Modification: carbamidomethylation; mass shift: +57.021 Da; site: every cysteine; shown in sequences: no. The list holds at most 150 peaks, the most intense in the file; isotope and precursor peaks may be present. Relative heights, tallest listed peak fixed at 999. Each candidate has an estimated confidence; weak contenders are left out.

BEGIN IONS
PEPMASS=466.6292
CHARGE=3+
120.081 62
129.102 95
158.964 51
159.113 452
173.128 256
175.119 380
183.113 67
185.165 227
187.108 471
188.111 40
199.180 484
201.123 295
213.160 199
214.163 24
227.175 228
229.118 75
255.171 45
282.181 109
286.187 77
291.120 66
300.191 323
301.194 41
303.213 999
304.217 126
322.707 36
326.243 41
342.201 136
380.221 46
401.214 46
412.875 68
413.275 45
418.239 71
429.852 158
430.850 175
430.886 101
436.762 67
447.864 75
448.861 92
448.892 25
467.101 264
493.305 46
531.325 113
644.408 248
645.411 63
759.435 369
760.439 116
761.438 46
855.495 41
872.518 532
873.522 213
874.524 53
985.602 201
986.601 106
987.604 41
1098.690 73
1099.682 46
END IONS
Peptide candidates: {"ISVLILDILDKR": 0.99}
Modifications: none
Molecular formula: C64H116N16O18
Bond coverage: 10 of 11
Measured neutral mass: 1396.866 Da
Order not shown by the fragments: I1-S2
Ions assigned: 175.119 [y1 +R], 303.213 [y2 +K], 418.239 [y3 +D], 531.325 [y4 +L], 644.408 [y5 +I], 322.707 [y5^2], 759.435 [y6 +D], 380.221 [y6^2], 872.518 [y7 +L], 436.762 [y7^2], 985.602 [y8 +I], 493.305 [y8^2], 1098.690 [y9 +L], 201.123 [b2 +IS], 300.191 [b3 +V], 413.275 [b4 +L], 286.187 [y2-NH3], 401.214 [y3-NH3], 855.495 [y7-NH3], 183.113 [b2-H2O], 282.181 [b3-H2O], 173.128 [a2], 159.113 [internal SV-CO], 185.165 [internal VL-CO], 187.108 [internal SV], 199.180 [internal LI-CO], 213.160 [internal VL], 227.175 [internal LI], 229.118 [internal LD], 326.243 [internal VLI], 342.201 [internal ILD], 188.111 [internal SV M+1], 214.163 [internal VL M+1], 301.194 [b3 M+1], 304.217 [y2 M+1], 645.411 [y5 M+1], 760.439 [y6 M+1], 761.438 [y6 M+2], 873.522 [y7 M+1], 874.524 [y7 M+2], 986.601 [y8 M+1], 987.604 [y8 M+2]

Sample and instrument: Derived from Rattus norvegicus. The proteins underwent trypsin digestion.